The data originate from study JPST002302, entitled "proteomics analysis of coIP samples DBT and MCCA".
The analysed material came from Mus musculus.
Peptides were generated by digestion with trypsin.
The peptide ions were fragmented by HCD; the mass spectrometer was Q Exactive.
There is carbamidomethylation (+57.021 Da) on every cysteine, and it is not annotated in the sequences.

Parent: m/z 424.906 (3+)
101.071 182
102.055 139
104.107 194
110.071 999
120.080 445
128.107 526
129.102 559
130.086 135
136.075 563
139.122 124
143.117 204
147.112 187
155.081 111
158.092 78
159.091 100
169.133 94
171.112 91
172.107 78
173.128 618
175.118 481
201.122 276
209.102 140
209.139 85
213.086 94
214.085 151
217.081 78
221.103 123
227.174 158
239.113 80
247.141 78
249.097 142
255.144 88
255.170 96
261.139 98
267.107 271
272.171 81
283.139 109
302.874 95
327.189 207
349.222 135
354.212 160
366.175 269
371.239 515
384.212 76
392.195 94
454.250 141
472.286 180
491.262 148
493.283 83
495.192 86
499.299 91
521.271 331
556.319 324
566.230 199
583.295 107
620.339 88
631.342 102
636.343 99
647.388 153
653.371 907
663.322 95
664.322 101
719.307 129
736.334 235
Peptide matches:
1. [Acetyl]-LVEHVPGQPVR (80%)
2. something unlisted (20%)
Precursor neutral mass: 1271.696 Da
Explained peaks:
175.118 → y1
371.239 → y3
499.299 → y4
556.319 → y5
653.371 → y6
327.189 → y6^2
255.170 → b2
384.212 → b3
521.271 → b4
261.139 → b4^2
620.339 → b5
158.092 → y1-NH3
354.212 → y3-NH3
636.343 → y6-NH3
491.262 → b9-H2O^2
128.107 → a1
227.174 → a2
155.081 → int PG
239.113 → int EH-CO
249.097 → int EH-H2O
267.107 → int EH
283.139 → int PGQ
366.175 → int VEH
101.071 → immonium Q
102.055 → immonium E
110.071 → immonium H